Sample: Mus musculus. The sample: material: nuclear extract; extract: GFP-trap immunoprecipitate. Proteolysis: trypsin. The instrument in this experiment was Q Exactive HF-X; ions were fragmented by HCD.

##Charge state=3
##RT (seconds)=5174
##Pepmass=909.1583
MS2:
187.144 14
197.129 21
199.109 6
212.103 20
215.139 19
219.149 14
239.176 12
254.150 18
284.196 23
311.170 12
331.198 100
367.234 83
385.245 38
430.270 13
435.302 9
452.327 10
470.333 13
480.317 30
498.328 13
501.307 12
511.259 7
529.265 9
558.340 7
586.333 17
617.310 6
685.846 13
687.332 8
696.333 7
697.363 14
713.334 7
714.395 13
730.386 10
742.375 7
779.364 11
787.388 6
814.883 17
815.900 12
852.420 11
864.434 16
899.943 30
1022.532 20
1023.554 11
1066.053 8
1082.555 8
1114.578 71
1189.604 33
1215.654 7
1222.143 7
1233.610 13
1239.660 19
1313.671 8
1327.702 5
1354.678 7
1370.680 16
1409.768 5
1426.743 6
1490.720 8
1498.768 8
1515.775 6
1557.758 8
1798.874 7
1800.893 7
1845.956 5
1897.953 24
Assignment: GLLTLPSPTPHLQMPNLEDAVAVPSK [90%]
Calculated monoisotopic mass: 2724.4520 Da | Precursor mass error: +0.4 ppm | Bond coverage: 12 of 25 | Source protein: Chromatin assembly factor 1 subunit A (Chaf1a, Q9QWF0) | Residues: 743-768 | Organism: Mus musculus | Observed mass: 2724.453 Da
Fragment ions: 187.144: internal-LT-CO; 197.129: internal-VP; 199.109: internal-PT; 212.103: internal-PN; 215.139: internal-LT; 284.196: b3; 331.198: y3; 367.234: b4-H2O; 385.245: b4; 430.270: y4; 470.333: a5; 480.317: b5-H2O; 498.328: b5; 501.307: y5; 617.310: internal-PSPTPH; 685.846: y13²⁺; 1022.532: y19²⁺; 1066.053: y20²⁺; 1114.578: y21²⁺; 1189.604: b23-NH3²⁺; 1239.660: y12; 1370.680: y13; 1498.768: y14; 1845.956: y17